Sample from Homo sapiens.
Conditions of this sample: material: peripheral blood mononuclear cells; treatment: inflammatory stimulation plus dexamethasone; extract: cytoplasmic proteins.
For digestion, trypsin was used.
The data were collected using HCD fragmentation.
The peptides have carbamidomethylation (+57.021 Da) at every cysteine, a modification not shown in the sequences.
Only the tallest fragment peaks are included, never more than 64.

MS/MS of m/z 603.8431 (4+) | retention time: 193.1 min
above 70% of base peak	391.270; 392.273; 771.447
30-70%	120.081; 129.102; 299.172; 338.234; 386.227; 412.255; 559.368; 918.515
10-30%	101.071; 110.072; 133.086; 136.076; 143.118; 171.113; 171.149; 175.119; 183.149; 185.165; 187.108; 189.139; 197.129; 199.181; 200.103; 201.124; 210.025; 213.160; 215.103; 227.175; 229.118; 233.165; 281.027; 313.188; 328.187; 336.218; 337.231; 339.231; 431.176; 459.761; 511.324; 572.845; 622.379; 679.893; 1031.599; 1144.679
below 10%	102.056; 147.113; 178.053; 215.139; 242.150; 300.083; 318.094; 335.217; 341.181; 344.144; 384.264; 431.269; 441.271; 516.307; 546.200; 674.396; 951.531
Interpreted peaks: y1 (175.119) | y3 (431.269) | y4 (559.368) | y5 (674.396) | y6 (771.447) | y6++ (386.227) | y7 (918.515) | y7++ (459.761) | y8 (1031.599) | y8++ (516.307) | y9 (1144.679) | y9++ (572.845) | y10++ (622.379) | y11++ (679.893) | b2 (171.113) | b3 (299.172) | b4 (412.255) | b5 (511.324) | a2 (143.118) | a4 (384.264) | LV-CO internal (185.165) | DV-CO internal (187.108) | LL-CO internal (199.181) | AQ internal (200.103) | ID-CO internal (201.124) | LV internal (213.160) | DV internal (215.103) | LL internal (227.175) | ID internal (229.118) | QL internal (242.150) | DSD-H2O internal (300.083) | AQL internal (313.188) | DSD internal (318.094) | VID internal (328.187) | PDK internal (341.181) | DLD internal (344.144) | IDSD internal (431.176) | LVID internal (441.271) | Q immonium (101.071) | F immonium (120.081)
Suggested sequence: VAQLVIDSDLDVLLFPDKKQR (99%)
PTMs: none; Formula: C109H182N28O33; Organism: Homo sapiens; Residues the ladder does not order: V1-A2, I6-L10, K19-Q20